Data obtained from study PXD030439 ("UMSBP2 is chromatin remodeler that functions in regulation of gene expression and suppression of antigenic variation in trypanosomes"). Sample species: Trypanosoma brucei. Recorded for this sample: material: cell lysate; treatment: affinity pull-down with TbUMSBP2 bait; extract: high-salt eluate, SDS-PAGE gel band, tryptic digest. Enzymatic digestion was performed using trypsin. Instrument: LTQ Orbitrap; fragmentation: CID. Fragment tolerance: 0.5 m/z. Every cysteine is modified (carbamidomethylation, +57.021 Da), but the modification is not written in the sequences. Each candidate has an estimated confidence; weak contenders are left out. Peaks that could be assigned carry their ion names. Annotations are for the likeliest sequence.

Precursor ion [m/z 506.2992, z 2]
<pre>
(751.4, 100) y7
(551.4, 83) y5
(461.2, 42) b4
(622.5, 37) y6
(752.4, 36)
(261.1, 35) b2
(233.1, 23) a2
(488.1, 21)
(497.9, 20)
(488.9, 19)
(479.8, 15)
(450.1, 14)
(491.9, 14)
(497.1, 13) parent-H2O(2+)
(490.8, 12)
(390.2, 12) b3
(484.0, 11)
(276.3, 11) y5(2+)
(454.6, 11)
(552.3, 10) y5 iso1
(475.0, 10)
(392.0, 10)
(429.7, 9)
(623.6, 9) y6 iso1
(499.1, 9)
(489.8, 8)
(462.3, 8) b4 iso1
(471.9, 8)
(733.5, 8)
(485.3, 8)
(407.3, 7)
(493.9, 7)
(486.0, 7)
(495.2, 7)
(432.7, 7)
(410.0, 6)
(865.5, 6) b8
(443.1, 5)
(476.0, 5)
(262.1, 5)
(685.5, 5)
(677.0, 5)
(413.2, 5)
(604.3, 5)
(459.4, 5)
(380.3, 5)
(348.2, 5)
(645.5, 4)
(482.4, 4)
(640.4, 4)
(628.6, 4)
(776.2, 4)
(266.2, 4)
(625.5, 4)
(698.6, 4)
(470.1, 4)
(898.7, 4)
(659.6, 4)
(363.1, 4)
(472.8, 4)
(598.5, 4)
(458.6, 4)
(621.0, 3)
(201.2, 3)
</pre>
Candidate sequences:
1. LFEAPPPLK | 0.99
Elemental formula: C50H78N10O12 | Monoisotopic mass: 1010.5801 Da | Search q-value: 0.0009 | Neutral mass: 1010.584 Da | Stretches of unproven order: L1-F2, P5-L8